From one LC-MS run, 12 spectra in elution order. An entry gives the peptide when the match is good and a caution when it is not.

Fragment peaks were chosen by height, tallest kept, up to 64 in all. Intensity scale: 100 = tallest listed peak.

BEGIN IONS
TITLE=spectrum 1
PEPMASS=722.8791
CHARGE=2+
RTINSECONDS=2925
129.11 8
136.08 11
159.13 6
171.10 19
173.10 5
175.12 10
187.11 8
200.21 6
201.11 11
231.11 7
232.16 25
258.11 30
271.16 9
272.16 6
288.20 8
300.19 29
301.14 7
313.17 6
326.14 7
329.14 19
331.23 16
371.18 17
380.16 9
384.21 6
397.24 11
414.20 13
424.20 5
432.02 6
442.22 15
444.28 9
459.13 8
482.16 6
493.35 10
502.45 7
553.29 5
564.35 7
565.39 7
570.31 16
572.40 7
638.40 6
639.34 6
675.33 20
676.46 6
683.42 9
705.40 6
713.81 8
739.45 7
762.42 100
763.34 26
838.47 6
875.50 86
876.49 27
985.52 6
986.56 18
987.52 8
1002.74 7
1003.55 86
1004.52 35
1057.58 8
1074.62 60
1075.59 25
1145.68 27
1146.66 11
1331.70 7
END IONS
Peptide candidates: {"LGEAAQLSCQIVGR": "90%"}
Precursor neutral mass: 1443.744 Da
Explained peaks:
m/z 175.12: y1
m/z 232.16: y2
m/z 331.23: y3
m/z 444.28: y4
m/z 572.40: y5
m/z 675.33: y6
m/z 762.42: y7
m/z 875.50: y8
m/z 1003.55: y9
m/z 502.45: y9++
m/z 1074.62: y10
m/z 1145.68: y11
m/z 1331.70: y13
m/z 171.10: b2
m/z 300.19: b3
m/z 371.18: b4
m/z 442.22: b5
m/z 570.31: b6
m/z 683.42: b7
m/z 313.17: y3-H2O
m/z 985.52: y9-H2O
m/z 986.56: y9-NH3
m/z 493.35: y9-H2O++
m/z 1057.58: y10-NH3
m/z 564.35: y11-H2O++
m/z 424.20: b5-H2O
m/z 553.29: b6-NH3
m/z 414.20: a5
m/z 713.81: parent-H2O++
m/z 676.46: y6 M+1
m/z 763.34: y7 M+1
m/z 876.49: y8 M+1
m/z 987.52: y9-NH3 M+1
m/z 1004.52: y9 M+1
m/z 1075.59: y10 M+1
m/z 1146.66: y11 M+1

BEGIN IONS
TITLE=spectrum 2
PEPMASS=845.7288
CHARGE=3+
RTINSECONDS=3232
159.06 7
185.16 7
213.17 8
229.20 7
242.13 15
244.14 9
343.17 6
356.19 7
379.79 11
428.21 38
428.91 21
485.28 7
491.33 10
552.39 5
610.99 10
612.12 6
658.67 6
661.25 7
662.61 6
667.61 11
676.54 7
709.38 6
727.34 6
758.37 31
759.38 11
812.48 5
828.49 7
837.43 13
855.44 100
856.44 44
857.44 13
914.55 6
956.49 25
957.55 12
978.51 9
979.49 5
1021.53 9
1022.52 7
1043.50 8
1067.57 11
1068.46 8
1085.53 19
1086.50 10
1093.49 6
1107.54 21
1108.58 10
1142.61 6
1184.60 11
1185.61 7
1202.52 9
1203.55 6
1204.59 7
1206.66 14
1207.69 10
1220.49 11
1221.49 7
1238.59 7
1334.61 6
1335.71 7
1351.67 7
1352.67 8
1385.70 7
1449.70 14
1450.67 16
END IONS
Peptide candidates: {"EAGTT(+79.97)PAKDWTLVETPPGEEQAK": "70%", "EAGT(+79.97)TPAKDWTLVETPPGEEQAK": "15%"}
The peaks do not settle the modification site.
Precursor neutral mass: 2534.165 Da
Explained peaks for the leading candidate:
m/z 661.25: y6
m/z 758.37: y7
m/z 379.79: y7++
m/z 855.44: y8
m/z 428.21: y8++
m/z 956.49: y9
m/z 1085.53: y10
m/z 1184.60: y11
m/z 914.55: y16++
m/z 1238.59: b11
m/z 1351.67: b12
m/z 676.54: b12++
m/z 1450.67: b13
m/z 837.43: y8-H2O
m/z 1067.57: y10-H2O
m/z 1220.49: b11-H2O
m/z 610.99: b11-H2O++
m/z 1334.61: b12-NH3
m/z 1352.67: b13-H3PO4
m/z 159.06: Imm-W
m/z 759.38: y7 M+1
m/z 856.44: y8 M+1
m/z 957.55: y9 M+1
m/z 1086.50: y10 M+1
m/z 1185.61: y11 M+1

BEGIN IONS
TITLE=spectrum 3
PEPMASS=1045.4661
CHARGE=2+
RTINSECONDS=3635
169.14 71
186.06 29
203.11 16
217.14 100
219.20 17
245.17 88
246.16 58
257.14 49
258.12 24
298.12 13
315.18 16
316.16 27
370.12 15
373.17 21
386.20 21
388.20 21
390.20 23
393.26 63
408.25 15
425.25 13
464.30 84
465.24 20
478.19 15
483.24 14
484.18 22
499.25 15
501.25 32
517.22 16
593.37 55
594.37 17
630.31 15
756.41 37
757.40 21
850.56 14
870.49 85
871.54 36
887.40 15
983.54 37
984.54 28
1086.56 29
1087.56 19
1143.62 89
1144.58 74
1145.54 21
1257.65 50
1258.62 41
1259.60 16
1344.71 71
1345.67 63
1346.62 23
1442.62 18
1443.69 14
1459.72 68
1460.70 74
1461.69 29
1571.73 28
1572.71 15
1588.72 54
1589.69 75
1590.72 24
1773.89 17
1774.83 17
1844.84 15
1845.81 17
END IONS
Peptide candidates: {"LMAGQEDSN[+0.9840]GCINYEAFVK": "75%", "LMAGQEDSNGCIN[+0.9840]YEAFVK": "10%"}
The peaks do not settle the modification site.
Precursor neutral mass: 2088.918 Da
Explained peaks for the leading candidate:
m/z 393.26: y3
m/z 464.30: y4
m/z 593.37: y5
m/z 756.41: y6
m/z 870.49: y7
m/z 983.54: y8
m/z 1086.56: y9
m/z 1143.62: y10
m/z 1258.62: y11
m/z 1345.67: y12
m/z 1460.70: y13
m/z 1589.69: y14
m/z 1774.83: y16
m/z 1845.81: y17
m/z 245.17: b2
m/z 316.16: b3
m/z 373.17: b4
m/z 501.25: b5
m/z 630.31: b6
m/z 1844.84: b17
m/z 1442.62: y13-H2O
m/z 1571.73: y14-H2O
m/z 850.56: y15-H2O++
m/z 298.12: b3-H2O
m/z 483.24: b5-H2O
m/z 484.18: b5-NH3
m/z 217.14: a2
m/z 465.24: y4 M+1
m/z 594.37: y5 M+1
m/z 757.40: y6 M+1
m/z 871.54: y7 M+1
m/z 984.54: y8 M+1
m/z 1087.56: y9 M+1
m/z 1144.58: y10 M+1
m/z 1259.60: y11 M+1
m/z 1346.62: y12 M+1
m/z 1461.69: y13 M+1
m/z 1590.72: y14 M+1

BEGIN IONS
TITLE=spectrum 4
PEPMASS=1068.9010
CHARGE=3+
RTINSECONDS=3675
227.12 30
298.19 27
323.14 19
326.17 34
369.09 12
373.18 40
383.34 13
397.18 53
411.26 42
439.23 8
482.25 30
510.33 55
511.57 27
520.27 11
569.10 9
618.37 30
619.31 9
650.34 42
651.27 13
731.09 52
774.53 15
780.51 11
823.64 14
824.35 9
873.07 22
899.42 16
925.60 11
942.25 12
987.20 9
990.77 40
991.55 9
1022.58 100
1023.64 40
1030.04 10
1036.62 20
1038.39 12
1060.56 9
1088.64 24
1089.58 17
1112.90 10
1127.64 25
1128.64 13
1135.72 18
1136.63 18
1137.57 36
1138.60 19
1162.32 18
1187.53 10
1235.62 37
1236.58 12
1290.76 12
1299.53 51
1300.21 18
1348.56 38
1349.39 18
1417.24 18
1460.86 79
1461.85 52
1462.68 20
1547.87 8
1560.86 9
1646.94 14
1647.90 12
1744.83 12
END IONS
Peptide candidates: {"VPEAIPPKPES(+79.97)PPPEVPEVLPPKEVVPEK": "90%"}
Formula: C146H235N32O46P; Mass error: +1.3 ppm; Precursor neutral mass: 3203.681 Da
Explained peaks:
m/z 373.18: y3
m/z 925.60: y8
m/z 1022.58: y9
m/z 1135.72: y10
m/z 1460.86: y13
m/z 731.09: y13++
m/z 780.51: y14++
m/z 942.25: y17++
m/z 990.77: y18++
m/z 1187.53: y21++
m/z 1299.53: y23++
m/z 1348.56: y24++
m/z 899.42: y24+++
m/z 326.17: b3
m/z 397.18: b4
m/z 510.33: b5
m/z 823.64: b15++
m/z 1744.83: b16
m/z 873.07: b16++
m/z 1417.24: b26++
m/z 1290.76: y23-H2O++
m/z 1127.64: b11-H3PO4
m/z 1547.87: b15-H3PO4
m/z 774.53: b15-H3PO4++
m/z 1646.94: b16-H3PO4
m/z 298.19: a3
m/z 482.25: a5
m/z 1036.62: parent-H3PO4+++
m/z 1023.64: y9 M+1
m/z 1128.64: b11-H3PO4 M+1
m/z 1461.85: y13 M+1
m/z 1647.90: b16-H3PO4 M+1

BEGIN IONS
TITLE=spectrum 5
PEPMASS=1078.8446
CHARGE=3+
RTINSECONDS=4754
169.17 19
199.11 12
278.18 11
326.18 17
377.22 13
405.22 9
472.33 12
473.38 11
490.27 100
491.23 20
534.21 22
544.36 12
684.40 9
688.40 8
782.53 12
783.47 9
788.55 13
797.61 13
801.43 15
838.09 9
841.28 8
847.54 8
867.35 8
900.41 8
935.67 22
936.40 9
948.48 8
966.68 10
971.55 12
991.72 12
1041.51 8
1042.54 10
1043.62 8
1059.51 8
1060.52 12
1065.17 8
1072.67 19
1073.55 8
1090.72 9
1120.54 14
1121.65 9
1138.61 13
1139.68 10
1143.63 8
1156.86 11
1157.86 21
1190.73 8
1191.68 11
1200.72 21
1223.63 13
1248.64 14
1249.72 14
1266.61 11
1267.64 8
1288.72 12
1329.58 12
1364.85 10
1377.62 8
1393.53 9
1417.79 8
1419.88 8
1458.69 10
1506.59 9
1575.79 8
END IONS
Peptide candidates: {"EPPVEFTKPLEDQTVEEGATAVLEC[+31.9898]EVSR": "35%"}
Precursor neutral mass: 3233.512 Da
Explained peaks:
m/z 490.27: y4
m/z 867.35: y7
m/z 966.68: y8
m/z 1266.61: y12
m/z 472.33: y4-H2O
m/z 948.48: y8-H2O
m/z 1248.64: y12-H2O
m/z 1377.62: y13-H2O
m/z 405.22: b4-H2O
m/z 534.21: b5-H2O
m/z 782.53: b7-H2O
m/z 797.61: b14-H2O++
m/z 1090.72: b20-H2O++
m/z 199.11: a2
m/z 900.41: a8
m/z 1120.54: y10-H2O or b10-H2O
m/z 1138.61: y10 or b10
m/z 1249.72: b11-H2O or y12-NH3
m/z 491.23: y4 M+1

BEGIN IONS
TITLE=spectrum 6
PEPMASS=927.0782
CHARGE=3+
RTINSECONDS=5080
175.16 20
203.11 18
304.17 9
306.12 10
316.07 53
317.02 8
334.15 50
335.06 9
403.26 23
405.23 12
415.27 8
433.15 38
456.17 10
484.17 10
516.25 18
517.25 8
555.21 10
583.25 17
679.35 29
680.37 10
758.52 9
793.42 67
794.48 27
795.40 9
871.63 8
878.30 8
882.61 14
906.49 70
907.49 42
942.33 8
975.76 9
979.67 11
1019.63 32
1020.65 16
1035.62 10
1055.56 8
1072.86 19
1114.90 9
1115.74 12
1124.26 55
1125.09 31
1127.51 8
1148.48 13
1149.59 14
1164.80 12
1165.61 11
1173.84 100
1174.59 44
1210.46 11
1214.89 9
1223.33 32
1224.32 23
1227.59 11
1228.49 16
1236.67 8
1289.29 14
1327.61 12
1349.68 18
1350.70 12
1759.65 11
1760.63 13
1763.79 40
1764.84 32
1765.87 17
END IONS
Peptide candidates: {"DSMVVCWGHPDSDGGSEIIN[+0.9840]YIVER": "55%"}
Precursor neutral mass: 2778.213 Da
Explained peaks:
m/z 175.16: y1
m/z 304.17: y2
m/z 403.26: y3
m/z 516.25: y4
m/z 679.35: y5
m/z 907.49: y7
m/z 1149.59: y9
m/z 1236.67: y10
m/z 1072.86: y19++
m/z 1173.84: y21++
m/z 1223.33: y22++
m/z 1289.29: y23++
m/z 203.11: b2
m/z 334.15: b3
m/z 433.15: b4
m/z 878.30: b8
m/z 1227.59: b11
m/z 1759.65: b17
m/z 942.33: y17-H2O++
m/z 1115.74: y20-H2O++
m/z 316.07: b3-H2O
m/z 415.27: b4-H2O
m/z 871.63: b17-H2O++
m/z 306.12: a3
m/z 405.23: a4
m/z 1124.26: y20++ or b21-NH3++
m/z 517.25: y4 M+1
m/z 680.37: y5 M+1
m/z 1760.63: b17 M+1

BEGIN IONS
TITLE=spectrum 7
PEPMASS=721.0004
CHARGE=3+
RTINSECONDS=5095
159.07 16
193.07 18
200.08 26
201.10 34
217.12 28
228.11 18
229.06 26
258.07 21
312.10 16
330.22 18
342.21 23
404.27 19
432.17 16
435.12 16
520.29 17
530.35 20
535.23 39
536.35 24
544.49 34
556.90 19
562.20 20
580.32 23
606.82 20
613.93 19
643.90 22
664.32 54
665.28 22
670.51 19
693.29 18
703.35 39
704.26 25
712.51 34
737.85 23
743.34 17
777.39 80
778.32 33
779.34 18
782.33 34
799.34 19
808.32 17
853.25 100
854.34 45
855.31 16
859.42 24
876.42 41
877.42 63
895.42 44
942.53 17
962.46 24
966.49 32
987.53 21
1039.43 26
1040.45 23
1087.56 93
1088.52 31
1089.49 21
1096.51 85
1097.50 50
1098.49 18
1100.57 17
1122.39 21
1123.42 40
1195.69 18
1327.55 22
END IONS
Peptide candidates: {"PM(+15.99)YDGGTDIVGYVLEMQEK": "85%", "P(+15.99)MYDGGTDIVGYVLEMQEK": "15%"}
The peaks do not settle the modification site.
Formula: C94H145N21O33S2; Mass error: +1.8 ppm; Precursor neutral mass: 2159.979 Da
Explained peaks for the leading candidate:
m/z 404.27: y3
m/z 535.23: y4
m/z 664.32: y5
m/z 777.39: y6
m/z 876.42: y7
m/z 1039.43: y8
m/z 520.29: y8++
m/z 1096.51: y9
m/z 1195.69: y10
m/z 712.51: y12++
m/z 877.42: y16++
m/z 580.32: b5
m/z 853.25: b8
m/z 966.49: b9
m/z 1122.39: b11
m/z 693.29: b13++
m/z 258.07: y2-H2O
m/z 859.42: y7-NH3
m/z 217.12: a2
m/z 562.20: b5-H2O or b11++
m/z 665.28: y5 M+1
m/z 778.32: y6 M+1
m/z 854.34: b8 M+1
m/z 1097.50: y9 M+1

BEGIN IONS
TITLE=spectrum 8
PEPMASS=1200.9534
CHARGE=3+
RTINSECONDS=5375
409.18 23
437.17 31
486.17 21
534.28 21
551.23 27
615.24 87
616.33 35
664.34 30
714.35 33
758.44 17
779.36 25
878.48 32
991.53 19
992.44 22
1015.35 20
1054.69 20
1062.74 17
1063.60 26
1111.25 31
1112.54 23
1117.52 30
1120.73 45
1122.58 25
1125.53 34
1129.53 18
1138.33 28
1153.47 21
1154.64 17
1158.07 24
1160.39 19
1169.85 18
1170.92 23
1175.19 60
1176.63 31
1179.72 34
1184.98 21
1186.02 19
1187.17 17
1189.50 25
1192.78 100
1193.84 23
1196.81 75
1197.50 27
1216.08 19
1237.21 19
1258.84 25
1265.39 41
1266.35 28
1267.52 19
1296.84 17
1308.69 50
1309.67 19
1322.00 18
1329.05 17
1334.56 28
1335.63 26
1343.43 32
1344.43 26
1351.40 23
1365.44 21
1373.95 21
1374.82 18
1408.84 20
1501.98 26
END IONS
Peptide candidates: {"GDEIALDASISGSPYPTITWIKDEN(+0.98)VIVPEEIK": "70%"}
Precursor neutral mass: 3599.838 Da
Explained peaks:
m/z 615.24: y5
m/z 1265.39: y22++
m/z 1308.69: y23++
m/z 1365.44: y24++
m/z 1408.84: y25++
m/z 1501.98: y27++
m/z 486.17: b5
m/z 1129.53: b12
m/z 1216.08: b23++
m/z 1153.47: y10-NH3
m/z 1329.05: b25-H2O++
m/z 714.35: y6 or b7
m/z 616.33: y5 M+1
m/z 1154.64: y10-NH3 M+1

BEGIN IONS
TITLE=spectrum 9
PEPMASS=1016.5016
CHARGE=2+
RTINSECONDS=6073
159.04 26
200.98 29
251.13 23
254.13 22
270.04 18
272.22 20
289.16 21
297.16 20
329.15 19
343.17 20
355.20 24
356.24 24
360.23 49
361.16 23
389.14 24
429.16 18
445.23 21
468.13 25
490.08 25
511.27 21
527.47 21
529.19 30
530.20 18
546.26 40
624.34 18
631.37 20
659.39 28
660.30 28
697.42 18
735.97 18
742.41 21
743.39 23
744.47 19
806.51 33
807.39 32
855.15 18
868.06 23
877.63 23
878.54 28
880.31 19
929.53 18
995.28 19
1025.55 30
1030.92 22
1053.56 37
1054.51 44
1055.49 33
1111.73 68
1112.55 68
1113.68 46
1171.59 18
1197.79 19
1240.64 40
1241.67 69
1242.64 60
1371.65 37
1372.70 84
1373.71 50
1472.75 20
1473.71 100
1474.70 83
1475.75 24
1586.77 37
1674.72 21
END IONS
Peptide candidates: {"LSASSLTMESFAFLWAGGR with an M+1 precursor": "75%"}
Precursor neutral mass: 2030.989 Da (M+1 peak)
Explained peaks:
m/z 289.16: y3
m/z 360.23: y4
m/z 546.26: y5
m/z 659.39: y6
m/z 806.51: y7
m/z 877.63: y8
m/z 1111.73: y10
m/z 1240.64: y11
m/z 1371.65: y12
m/z 1472.75: y13
m/z 272.22: b3
m/z 660.30: b7
m/z 1372.70: b13
m/z 343.17: y4-NH3
m/z 254.13: b3-H2O
m/z 159.04: Imm-W
m/z 1373.71: b13 M+1

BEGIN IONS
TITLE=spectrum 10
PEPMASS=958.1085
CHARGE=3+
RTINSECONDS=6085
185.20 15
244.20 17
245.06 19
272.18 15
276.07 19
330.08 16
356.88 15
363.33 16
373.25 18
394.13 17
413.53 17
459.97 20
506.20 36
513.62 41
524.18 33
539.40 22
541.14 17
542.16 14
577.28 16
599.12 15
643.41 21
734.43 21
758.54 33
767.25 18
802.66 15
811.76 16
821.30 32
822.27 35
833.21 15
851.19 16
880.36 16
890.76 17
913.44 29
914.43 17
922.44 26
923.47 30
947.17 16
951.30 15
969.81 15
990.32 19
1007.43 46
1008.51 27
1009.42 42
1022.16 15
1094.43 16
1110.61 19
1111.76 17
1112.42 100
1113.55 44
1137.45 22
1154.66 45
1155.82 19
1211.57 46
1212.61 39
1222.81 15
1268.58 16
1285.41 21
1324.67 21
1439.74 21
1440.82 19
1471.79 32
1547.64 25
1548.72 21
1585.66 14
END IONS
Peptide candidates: {"GPGGNSAPFQLQMFDIVCSTSWANTDK with an M+1 precursor": "90%"}
Precursor neutral mass: 2871.304 Da (M+1 peak)
Explained peaks:
m/z 363.33: y3
m/z 734.43: y6
m/z 821.30: y7
m/z 922.44: y8
m/z 1009.42: y9
m/z 1112.42: y10
m/z 1211.57: y11
m/z 1324.67: y12
m/z 1439.74: y13
m/z 541.14: b7
m/z 913.44: b10
m/z 1154.66: b12
m/z 643.41: b13++
m/z 1547.64: b15
m/z 880.36: b17++
m/z 244.20: y2-H2O
m/z 245.06: y2-NH3
m/z 1094.43: y10-H2O
m/z 524.18: b7-NH3
m/z 767.25: b9-H2O
m/z 1137.45: b12-NH3
m/z 1268.58: b13-NH3
m/z 914.43: b10 M+1
m/z 1113.55: y10 M+1
m/z 1155.82: b12 M+1
m/z 1212.61: y11 M+1
m/z 1440.82: y13 M+1
m/z 1548.72: b15 M+1

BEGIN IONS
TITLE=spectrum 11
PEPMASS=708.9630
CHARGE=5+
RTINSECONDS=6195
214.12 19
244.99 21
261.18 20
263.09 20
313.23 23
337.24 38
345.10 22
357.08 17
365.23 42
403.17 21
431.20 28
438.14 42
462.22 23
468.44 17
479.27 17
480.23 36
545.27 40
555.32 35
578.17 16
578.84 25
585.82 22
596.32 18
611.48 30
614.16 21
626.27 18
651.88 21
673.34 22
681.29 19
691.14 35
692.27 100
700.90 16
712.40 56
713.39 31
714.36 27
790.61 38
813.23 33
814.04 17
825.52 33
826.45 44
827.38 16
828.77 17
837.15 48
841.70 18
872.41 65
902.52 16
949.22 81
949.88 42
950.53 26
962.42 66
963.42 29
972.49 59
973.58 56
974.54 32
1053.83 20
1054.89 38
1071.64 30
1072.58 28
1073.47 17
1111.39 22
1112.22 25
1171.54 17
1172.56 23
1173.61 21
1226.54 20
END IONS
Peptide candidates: {"VNVKNEEIDEMIKEAPGPINFTVFLTMFGEK with an M+1 precursor": "70%", "VNVKN(+0.98)EEIDEMIKEAPGPINFTVFLTMFGEK": "20%", "VN(+0.98)VKNEEIDEMIKEAPGPINFTVFLTMFGEK": "10%"}
The 1 Da shift has two readings: isotope or deamidation.
Precursor neutral mass: 3539.779 Da (M+1 peak)
Explained peaks for the leading candidate:
m/z 480.23: y4
m/z 611.48: y5
m/z 712.40: y6
m/z 825.52: y7
m/z 972.49: y8
m/z 1071.64: y9
m/z 1172.56: y10
m/z 214.12: b2
m/z 313.23: b3
m/z 555.32: b5
m/z 585.82: b10++
m/z 614.16: b16+++
m/z 949.22: b17++
m/z 462.22: y4-H2O
m/z 872.41: y23+++ or b15++
m/z 1111.39: b20++ or y20-H2O++
m/z 713.39: y6 M+1
m/z 1173.61: y10 M+1

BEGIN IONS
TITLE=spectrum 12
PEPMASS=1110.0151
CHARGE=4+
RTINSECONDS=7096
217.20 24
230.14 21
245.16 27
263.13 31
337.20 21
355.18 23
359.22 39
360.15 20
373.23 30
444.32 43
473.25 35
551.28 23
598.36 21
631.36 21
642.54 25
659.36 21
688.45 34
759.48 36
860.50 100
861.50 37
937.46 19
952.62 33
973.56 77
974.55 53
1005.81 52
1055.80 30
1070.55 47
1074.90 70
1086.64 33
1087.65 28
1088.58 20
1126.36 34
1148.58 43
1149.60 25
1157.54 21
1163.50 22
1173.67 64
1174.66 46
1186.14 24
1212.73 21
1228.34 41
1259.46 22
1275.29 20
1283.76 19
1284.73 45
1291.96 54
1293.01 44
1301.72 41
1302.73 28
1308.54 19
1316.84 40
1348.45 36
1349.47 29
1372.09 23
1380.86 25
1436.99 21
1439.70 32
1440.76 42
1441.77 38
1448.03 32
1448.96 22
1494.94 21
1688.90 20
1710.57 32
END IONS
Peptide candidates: {"AAPFNNWMEGAMEDLQDM(+15.99)FIVHSIEEIQ(+0.98)SLITAHEQFK": "45%", "AAPFNNWMEGAMEDLQ(+0.98)DM(+15.99)FIVHSIEEIQSLITAHEQFK": "5%"}
The peaks do not settle the modification site.
Precursor neutral mass: 4436.031 Da
Explained peaks for the leading candidate:
m/z 551.28: y4
m/z 688.45: y5
m/z 759.48: y6
m/z 860.50: y7
m/z 973.56: y8
m/z 1086.64: y9
m/z 1173.67: y10
m/z 1302.73: y11
m/z 937.46: y16++
m/z 1055.80: y18++
m/z 1259.46: y21++
m/z 1316.84: y22++
m/z 1380.86: y23++
m/z 1494.94: y25++
m/z 1688.90: y29++
m/z 1126.36: y29+++
m/z 1275.29: y32+++
m/z 1284.73: y11-H2O
m/z 598.36: b6-NH3
m/z 861.50: y7 M+1
m/z 974.55: y8 M+1
m/z 1087.65: y9 M+1
m/z 1174.66: y10 M+1

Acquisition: This one is from Homo sapiens. Sample conditions: material: skeletal muscle biopsy; clinical group: healthy (no neuromuscular disorder); extract: whole tissue protein lysate, tryptic digest. The proteins had been digested by trypsin. Recorded with HCD fragmentation (instrument: Orbitrap Fusion Lumos). Fragment masses are of low resolution, good to about 0.5 m/z.